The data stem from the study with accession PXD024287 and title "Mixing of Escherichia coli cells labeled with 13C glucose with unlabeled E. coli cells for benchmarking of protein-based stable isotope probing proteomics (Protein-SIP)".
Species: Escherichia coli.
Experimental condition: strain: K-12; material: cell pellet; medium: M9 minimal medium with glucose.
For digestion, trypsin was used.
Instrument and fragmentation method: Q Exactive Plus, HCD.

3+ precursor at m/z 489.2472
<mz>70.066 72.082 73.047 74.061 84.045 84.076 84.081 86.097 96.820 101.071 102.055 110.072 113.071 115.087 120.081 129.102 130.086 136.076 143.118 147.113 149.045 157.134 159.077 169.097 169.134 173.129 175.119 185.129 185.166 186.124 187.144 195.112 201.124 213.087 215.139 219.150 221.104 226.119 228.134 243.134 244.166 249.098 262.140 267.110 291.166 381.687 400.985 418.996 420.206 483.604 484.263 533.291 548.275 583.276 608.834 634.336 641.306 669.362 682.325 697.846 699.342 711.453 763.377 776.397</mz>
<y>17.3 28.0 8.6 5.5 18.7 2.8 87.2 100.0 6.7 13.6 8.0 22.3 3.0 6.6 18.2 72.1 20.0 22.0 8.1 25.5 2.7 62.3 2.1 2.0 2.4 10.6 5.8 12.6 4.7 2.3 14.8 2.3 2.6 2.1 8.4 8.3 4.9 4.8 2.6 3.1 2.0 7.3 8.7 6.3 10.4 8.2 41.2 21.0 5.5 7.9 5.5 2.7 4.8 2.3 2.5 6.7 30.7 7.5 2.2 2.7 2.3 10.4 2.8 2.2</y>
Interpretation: ALGELRQDGTYDK (near certain, 99%)
Modifications: none
Calculated monoisotopic mass: 1464.7209 Da
Share of listed intensity explained: 58%
Species: Escherichia coli
Neutral mass: 1464.720 Da
Matched peaks:
  74.061 y1^2
  84.045 Imm-E-H2O
  84.081 Imm-K-NH3
  86.097 Imm-L/I
  101.071 Imm-Q
  102.055 Imm-E
  129.102 y1-H2O
  130.086 y1-NH3
  136.076 Imm-Y
  147.113 y1
  157.134 a2
  185.129 b2
  262.140 y2
  548.275 y9^2
  583.276 y5
  641.306 y11^2
  697.846 y12^2